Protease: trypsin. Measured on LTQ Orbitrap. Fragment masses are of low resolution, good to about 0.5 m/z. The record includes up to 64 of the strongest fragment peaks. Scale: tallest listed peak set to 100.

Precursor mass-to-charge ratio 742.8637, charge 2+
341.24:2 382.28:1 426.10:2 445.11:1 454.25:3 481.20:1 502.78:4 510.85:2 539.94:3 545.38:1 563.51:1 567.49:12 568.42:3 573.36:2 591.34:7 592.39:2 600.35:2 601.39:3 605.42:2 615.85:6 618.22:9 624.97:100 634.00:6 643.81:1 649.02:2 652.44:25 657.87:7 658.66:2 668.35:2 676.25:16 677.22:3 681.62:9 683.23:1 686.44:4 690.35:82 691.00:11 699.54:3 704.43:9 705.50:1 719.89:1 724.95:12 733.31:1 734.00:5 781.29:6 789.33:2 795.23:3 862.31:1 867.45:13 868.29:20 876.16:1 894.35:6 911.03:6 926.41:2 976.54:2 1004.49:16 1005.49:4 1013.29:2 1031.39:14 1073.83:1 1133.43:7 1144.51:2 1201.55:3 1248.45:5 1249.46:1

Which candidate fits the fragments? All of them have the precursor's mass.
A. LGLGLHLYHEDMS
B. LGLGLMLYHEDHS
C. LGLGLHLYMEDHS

A, that is, LGLGLHLYHEDMS. Compare the matched b and y ions: 22 for A, 9 for B and 15 for C.

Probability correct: 0.99
Identified fragments: 618.22 = y5, 781.29 = y6, 894.35 = y7, 1031.39 = y8, 1201.55 = y10, 601.39 = y10++, 657.87 = y11++, 454.25 = b5, 591.34 = b6, 704.43 = b7, 867.45 = b8, 1004.49 = b9, 502.78 = b9++, 567.49 = b10++, 624.97 = b11++, 690.35 = b12++, 573.36 = b6-H2O, 734.00 = parent-H2O++, 592.39 = b6 isotope, 705.50 = b7 isotope, 1005.49 = b9 isotope